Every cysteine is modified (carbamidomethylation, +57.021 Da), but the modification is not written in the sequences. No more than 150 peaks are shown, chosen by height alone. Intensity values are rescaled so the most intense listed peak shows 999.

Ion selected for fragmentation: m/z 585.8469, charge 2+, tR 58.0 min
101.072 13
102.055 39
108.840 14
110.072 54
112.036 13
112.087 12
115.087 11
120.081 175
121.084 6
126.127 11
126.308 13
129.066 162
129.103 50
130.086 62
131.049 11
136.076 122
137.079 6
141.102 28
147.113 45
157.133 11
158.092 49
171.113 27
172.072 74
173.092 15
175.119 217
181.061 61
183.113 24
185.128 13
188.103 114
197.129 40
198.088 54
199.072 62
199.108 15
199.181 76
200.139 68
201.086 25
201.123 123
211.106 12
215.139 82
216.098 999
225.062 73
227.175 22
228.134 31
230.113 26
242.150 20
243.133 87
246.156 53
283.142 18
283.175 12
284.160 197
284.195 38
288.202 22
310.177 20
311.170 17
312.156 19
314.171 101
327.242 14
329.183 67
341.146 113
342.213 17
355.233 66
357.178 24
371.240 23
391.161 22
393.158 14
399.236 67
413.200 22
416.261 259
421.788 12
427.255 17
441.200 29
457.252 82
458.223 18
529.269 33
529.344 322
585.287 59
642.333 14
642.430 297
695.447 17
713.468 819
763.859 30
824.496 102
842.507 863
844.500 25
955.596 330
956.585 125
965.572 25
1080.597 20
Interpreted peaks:
216.098: b2
842.507: y8
713.468: y7
955.596: y9
529.344: y5
642.430: y6
416.261: y4
175.119: y1
188.103: a2
824.496: y8-H2O
314.171: int IEA
243.133: int IE
215.139: int IE-CO
199.181: int LI-CO
200.139: int NI-CO
329.183: b3
399.236: y4-NH3
355.233: int ALIG
199.072: b2-NH3
198.088: b2-H2O
246.156: y2
158.092: y1-NH3
102.055: Imm-E
284.195: int LIG
529.269: b5
228.134: int NI
441.200: b4-NH3
171.113: int IG
201.086: int EA
357.178: int NIE
227.175: int LI
242.150: int GLA
312.156: b3-NH3
458.223: b4
427.255: int IEAL
342.213: y3-NH3
311.170: b3-H2O
173.092: int EA-CO
185.128: int AL
112.087: Imm-R-NH3
157.133: int AL-CO
Best match: TNIEALIGLAR
Match confidence: 0.99
PTMs: none; Explained intensity: 72%; Cleavages seen: 8 of 10; Protein match: Lipoprotein (TPE_0546, S5ZKE5)

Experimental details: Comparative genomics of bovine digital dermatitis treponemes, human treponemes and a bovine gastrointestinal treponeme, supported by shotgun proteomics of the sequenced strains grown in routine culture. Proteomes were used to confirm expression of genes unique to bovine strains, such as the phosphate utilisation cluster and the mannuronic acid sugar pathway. Sample conditions: organism: Treponema pedis; material: cell pellet. Peptides were generated by digestion with trypsin. Data were collected on Q Exactive.